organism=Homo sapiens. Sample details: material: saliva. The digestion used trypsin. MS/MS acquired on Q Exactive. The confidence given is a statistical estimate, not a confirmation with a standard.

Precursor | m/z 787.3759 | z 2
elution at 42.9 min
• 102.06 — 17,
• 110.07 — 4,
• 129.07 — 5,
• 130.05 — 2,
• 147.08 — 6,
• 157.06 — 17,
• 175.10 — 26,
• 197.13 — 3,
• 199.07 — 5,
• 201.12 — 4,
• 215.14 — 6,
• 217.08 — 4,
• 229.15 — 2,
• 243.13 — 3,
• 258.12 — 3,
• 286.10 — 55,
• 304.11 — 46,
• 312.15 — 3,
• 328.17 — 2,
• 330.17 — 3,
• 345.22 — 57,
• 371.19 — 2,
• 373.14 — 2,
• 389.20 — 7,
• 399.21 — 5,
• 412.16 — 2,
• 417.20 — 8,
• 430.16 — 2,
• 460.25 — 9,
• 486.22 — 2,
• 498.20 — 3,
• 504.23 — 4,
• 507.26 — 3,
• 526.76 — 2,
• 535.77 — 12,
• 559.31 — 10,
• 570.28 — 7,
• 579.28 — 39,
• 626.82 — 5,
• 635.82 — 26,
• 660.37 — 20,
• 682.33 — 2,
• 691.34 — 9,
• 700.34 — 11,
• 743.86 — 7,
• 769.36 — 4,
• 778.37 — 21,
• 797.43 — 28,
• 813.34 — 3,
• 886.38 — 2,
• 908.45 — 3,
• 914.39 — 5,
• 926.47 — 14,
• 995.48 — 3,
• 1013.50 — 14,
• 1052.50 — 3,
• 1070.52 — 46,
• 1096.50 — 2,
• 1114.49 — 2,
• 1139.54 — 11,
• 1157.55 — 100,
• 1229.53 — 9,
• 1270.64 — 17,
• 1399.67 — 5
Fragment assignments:
ion	m/z
y3	345.22
y4	460.25
y5	559.31
y6	660.37
y7	797.43
y8	926.47
y9	1013.50
y9++	507.26
y10	1070.52
y10++	535.77
y11	1157.55
y11++	579.28
y12	1270.64
y12++	635.82
y13++	700.34
y14++	743.86
b3	304.11
b4	417.20
b5	504.23
b9	914.39
b11	1114.49
b12	1229.53
y8-H2O	908.45
y10-H2O	1052.50
y10-H2O++	526.76
y11-H2O	1139.54
y11-H2O++	570.28
y12-H2O++	626.82
y13-H2O++	691.34
b2-H2O	157.06
b3-H2O	286.10
b5-H2O	486.22
b11-H2O	1096.50
a4	389.20
precursor-H2O++	778.37
int. SE-H2O	199.07
int. IS	201.12
int. EI-CO	215.14
int. SE	217.08
int. EI	243.13
int. SEI-H2O	312.15
int. SEI	330.17
immonium E	102.06
immonium H	110.07
First choice: SSEISGSEHTVDGIR - high, 99%
Modified residues: none; Formula: C63H104N20O27; Calculated mass: 1572.7380 Da; Precursor mass error: -0.5 ppm; Intensity explained: 89%; Cleavages seen: 12 of 14; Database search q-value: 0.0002; From protein: Carbonic anhydrase 6 (CA6, P23280); Measured neutral mass: 1572.737 Da; Specificity: one end was not made by the enzyme